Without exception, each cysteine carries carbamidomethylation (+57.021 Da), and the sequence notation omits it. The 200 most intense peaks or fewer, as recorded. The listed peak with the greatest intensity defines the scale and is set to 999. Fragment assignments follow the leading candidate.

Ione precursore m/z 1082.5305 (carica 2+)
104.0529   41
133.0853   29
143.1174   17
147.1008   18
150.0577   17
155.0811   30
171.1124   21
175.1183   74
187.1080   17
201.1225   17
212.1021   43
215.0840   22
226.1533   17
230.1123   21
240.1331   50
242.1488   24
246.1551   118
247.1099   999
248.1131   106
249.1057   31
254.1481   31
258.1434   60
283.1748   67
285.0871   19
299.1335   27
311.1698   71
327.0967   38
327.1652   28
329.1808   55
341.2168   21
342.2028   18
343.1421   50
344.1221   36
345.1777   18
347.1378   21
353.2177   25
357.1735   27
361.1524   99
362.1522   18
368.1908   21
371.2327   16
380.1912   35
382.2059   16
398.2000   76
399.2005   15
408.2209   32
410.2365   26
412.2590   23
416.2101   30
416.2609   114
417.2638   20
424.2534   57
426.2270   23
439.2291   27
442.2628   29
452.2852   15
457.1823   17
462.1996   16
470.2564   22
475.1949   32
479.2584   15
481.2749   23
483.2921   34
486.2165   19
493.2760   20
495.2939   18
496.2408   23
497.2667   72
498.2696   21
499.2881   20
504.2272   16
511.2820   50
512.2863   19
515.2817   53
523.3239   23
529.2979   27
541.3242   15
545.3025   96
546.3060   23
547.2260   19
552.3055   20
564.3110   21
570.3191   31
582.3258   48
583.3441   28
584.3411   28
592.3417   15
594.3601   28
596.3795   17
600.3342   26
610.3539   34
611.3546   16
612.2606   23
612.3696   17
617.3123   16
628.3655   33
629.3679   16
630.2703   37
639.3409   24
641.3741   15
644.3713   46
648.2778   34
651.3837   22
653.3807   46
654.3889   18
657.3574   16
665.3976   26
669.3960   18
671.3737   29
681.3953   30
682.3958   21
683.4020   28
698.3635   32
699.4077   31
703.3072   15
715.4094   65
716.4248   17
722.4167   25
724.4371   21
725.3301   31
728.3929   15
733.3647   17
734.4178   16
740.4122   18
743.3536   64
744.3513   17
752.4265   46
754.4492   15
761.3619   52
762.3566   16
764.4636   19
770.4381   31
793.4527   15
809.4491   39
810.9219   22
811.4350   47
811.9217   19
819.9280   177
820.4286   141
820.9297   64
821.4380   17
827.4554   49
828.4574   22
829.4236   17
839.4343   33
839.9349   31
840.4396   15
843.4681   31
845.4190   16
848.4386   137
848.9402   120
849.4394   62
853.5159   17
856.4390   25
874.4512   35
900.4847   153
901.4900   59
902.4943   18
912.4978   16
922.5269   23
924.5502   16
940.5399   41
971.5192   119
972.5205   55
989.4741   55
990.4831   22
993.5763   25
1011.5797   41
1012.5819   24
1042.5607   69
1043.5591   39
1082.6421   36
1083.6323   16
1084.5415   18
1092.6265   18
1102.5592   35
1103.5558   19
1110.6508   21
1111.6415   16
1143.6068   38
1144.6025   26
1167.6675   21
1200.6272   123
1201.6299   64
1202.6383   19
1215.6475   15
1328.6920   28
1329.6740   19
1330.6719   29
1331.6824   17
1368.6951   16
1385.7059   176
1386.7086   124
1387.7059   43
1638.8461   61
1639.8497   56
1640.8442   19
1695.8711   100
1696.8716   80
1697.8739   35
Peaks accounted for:
150.06 y1 +M
247.11 y2 +P
361.15 y3 +N
462.20 y4 +T
258.14 b3 +SGL
345.18 b4 +S
648.28 b7 +SDT
761.36 b8 +L
874.45 b9 +L
989.47 b10 +D
1102.56 b11 +I
1215.65 b12 +L
1330.67 b13 +D
343.14 y3-H2O
344.12 y3-NH3
240.13 b3-H2O
327.17 b4-H2O
630.27 b7-H2O
743.35 b8-H2O
856.44 b9-H2O
1084.54 b11-H2O
733.36 a8
242.15 int. LGA
342.20 int. LLD
347.14 int. MTN
357.17 int. DLGA
104.05 M immonium
248.11 y2 13C
362.15 y3 13C
744.35 b8-H2O 13C
990.48 b10 13C
1103.56 b11 13C
1331.68 b13 13C
First choice: SGLSSDTLLDILDLGAMTNPM [fairly confident, 90%]
Modifications: none
Explained intensity: 25%

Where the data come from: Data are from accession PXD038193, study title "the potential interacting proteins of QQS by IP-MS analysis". Species of origin: Arabidopsis thaliana. Experimental condition: material: anthers; time: flower stage 12-15; genotype: QQS overexpression (35S:QQS-Flag); extract: anti-FLAG immunoprecipitation. Digested with trypsin. Fragmentation by HCD; spectra measured on LTQ.